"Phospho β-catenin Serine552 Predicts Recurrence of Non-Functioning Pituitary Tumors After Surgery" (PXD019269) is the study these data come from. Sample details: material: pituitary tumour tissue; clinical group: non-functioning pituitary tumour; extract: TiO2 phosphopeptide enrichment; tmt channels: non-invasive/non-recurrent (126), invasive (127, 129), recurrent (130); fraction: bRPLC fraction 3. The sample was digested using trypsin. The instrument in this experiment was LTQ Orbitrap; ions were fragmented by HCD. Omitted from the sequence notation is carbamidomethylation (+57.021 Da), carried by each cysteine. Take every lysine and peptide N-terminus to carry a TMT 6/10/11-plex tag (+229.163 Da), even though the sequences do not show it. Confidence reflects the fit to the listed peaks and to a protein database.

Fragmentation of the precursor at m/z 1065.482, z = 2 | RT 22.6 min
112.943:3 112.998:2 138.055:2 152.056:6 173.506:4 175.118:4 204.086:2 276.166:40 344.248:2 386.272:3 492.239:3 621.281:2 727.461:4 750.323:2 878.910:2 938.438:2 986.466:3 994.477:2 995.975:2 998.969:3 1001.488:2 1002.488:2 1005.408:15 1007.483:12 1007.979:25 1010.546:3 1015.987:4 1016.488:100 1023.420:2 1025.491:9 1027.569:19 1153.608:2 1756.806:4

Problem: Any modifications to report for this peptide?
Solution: Yes, modified as follows: phosphorylation on S9.

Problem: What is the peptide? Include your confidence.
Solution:
* RVIENADGS[+79.9663]EEETDTR - 0.99

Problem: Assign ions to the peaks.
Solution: 175.118: y1; 276.166: y2; 386.272: b1; 492.239: y4; 621.281: y5; 727.461: b4; 750.323: y6; 878.910: b14-H3PO4++; 1005.408: y9-H3PO4; 1010.546: b7-NH3; 1016.488: precursor-H3PO4++; 1027.569: b7; 1153.608: b9-H3PO4; 1756.806: b14-H3PO4

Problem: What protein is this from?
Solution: Myosin-11 (MYH11, P35749), residues 1946 to 1961.

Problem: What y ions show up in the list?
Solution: y1, y2, y4, y5 and y6.

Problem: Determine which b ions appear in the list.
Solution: b1, b4 and b7.

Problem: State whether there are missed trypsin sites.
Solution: The missed-cleavage count is 1, with no cut after R1.